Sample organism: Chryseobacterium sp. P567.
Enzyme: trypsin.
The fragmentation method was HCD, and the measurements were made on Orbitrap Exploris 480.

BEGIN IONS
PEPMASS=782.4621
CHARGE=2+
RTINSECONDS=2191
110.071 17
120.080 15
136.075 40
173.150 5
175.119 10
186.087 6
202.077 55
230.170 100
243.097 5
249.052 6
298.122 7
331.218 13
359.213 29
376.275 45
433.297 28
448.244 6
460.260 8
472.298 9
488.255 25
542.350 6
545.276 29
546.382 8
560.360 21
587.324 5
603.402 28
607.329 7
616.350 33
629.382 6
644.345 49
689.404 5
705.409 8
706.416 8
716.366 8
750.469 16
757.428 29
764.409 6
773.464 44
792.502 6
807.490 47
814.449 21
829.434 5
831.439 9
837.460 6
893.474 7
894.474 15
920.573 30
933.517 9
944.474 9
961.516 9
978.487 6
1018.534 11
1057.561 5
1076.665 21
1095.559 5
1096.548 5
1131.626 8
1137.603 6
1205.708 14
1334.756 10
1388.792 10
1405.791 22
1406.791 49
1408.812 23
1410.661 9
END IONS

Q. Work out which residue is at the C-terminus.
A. K, lysine.

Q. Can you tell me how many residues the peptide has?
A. Residue count: 11.

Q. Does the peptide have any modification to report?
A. Yes. Modification entry: a TMT 6/10/11-plex tag on the N-terminus and a TMT 6/10/11-plex tag on K11.

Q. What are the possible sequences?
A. (tmt)-EEGVIGFGLGK(tmt)
Certainty: confident

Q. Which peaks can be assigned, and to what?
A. imm(F) 120.080; tag ion 230.170; a1 331.218; b1 359.213; y1 376.275; y2 433.297; a2 460.260; b2 488.255; b3 545.276; y3 546.382; y4 603.402; a4 616.350; b4 644.345; y5 750.469; b5 757.428; y6 807.490; b6 814.449; y7 920.573; a7 933.517; b7 961.516; b8 1018.534; y9 1076.665; b9 1131.626; y10 1205.708

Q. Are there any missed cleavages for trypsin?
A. Count: 0.

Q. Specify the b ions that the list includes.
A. b1, b2, b3, b4, b5, b6, b7, b8 and b9.

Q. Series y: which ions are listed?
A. y1, y2, y3, y4, y5, y6, y7, y9 and y10.